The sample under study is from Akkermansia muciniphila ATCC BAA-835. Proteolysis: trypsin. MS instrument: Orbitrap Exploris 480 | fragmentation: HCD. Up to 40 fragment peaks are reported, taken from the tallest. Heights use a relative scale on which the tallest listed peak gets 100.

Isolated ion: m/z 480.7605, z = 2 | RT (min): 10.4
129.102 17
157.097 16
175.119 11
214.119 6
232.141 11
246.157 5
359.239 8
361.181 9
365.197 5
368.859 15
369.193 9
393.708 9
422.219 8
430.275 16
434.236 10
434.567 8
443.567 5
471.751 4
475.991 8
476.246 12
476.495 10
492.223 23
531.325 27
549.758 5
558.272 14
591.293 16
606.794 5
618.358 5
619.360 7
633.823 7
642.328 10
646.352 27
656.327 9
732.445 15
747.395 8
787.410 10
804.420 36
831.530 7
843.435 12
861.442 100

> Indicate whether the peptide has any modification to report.
No.

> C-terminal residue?
It is arginine (R).

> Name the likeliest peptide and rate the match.
VGGTDTAIAR
Confidence: firm

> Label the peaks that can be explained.
| m/z | ion |
|---|---|
| 175.119 | y(1) |
| 246.157 | y(2) |
| 359.239 | y(3) |
| 430.275 | y(4) |
| 531.325 | y(5) |
| 646.352 | y(6) |
| 747.395 | y(7) |
| 804.420 | y(8) |
| 861.442 | y(9) |
| 157.097 | b(2) |
| 214.119 | b(3) |
| 365.197 | y(7)-H2O++ |
| 393.708 | y(8)-H2O++ |
| 843.435 | y(9)-H2O |
| 422.219 | y(9)-H2O++ |
| 129.102 | a(2) |
| 471.751 | p-H2O++ |

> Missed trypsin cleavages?
There are none.

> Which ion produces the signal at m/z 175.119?
The peak at m/z 175.119 belongs to y(1), i.e. the last residue (R), charge 1+.

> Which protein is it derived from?
Peptidase M42 family protein (Amuc_0537, B2UP05), residues 91 to 100.

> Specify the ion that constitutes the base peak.
m/z 861.442: y(9), the last 9 residues (GGTDTAIAR), charge 1+.